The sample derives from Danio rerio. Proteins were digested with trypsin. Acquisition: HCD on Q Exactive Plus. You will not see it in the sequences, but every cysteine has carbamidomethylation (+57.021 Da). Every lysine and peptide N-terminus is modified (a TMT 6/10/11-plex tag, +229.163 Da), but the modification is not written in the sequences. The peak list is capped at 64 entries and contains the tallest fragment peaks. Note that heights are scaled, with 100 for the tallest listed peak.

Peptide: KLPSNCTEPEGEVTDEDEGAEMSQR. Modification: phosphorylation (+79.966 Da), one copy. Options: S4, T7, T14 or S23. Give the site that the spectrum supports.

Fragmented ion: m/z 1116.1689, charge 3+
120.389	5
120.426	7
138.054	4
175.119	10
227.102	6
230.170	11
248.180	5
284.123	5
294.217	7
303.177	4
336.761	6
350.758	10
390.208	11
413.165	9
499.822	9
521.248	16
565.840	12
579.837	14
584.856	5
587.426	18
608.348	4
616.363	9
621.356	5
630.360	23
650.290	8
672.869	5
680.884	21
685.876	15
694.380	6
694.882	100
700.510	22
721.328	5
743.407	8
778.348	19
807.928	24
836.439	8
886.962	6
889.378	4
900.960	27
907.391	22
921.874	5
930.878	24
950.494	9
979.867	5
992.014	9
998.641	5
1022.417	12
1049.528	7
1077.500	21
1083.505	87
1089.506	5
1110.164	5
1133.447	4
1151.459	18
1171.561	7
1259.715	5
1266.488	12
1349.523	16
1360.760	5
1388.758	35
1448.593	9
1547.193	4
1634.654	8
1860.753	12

T14 is the modified position, so the peptide reads KLPSNCTEPEGEVT(+79.97)DEDEGAEMSQR. It is T14, and not T7, that fits b8(2+) at 694.882, b12(2+) at 900.960 and b8 at 1388.758. Agreement with y7 at 778.348, y8 at 907.391 and y10 at 1151.459 is found for T14 but not for S23. There is a fit between b8(2+) at 694.882, b12(2+) at 900.960 and b8 at 1388.758 and T14, and none between b8(2+) at 694.882, b12(2+) at 900.960 and b8 at 1388.758 and S4.

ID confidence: confident
Annotation:
m/z 175.12: y1
m/z 227.10: int(EP)
m/z 230.17: cleaved tag
m/z 284.12: int(PEG)
m/z 294.22: b1(2+)
m/z 303.18: y2
m/z 350.76: b2(2+)
m/z 390.21: y3
m/z 413.17: int(EPEG)
m/z 499.82: b5(2+)
m/z 521.25: y4
m/z 579.84: b6(2+)
m/z 587.43: b1
m/z 621.36: b7-H2O(2+)
m/z 630.36: b7(2+)
m/z 650.29: y5
m/z 685.88: b8-H2O(2+)
m/z 694.88: b8(2+)
m/z 700.51: b2
m/z 721.33: y6
m/z 743.41: b9(2+)
m/z 778.35: y7
m/z 807.93: b10(2+)
m/z 836.44: b11(2+)
m/z 889.38: y8-H2O
m/z 900.96: b12(2+)
m/z 907.39: y8
m/z 930.88: y17-H3PO4(2+)
m/z 950.49: b13(2+)
m/z 979.87: y17(2+)
m/z 992.01: b14-H3PO4(2+)
m/z 998.64: b5
m/z 1022.42: y9
m/z 1049.53: b15-H3PO4(2+)
m/z 1083.51: parent-H3PO4(3+)
m/z 1089.51: b15-H2O(2+)
m/z 1110.16: parent-H2O(3+)
m/z 1133.45: y10-H2O
m/z 1151.46: y10
m/z 1171.56: b17-H3PO4(2+)
m/z 1259.72: b7
m/z 1266.49: y11
m/z 1349.52: y12-H3PO4
m/z 1360.76: a8
m/z 1388.76: b8
m/z 1448.59: y13-H3PO4
m/z 1634.65: y15-H3PO4
m/z 1860.75: y17-H3PO4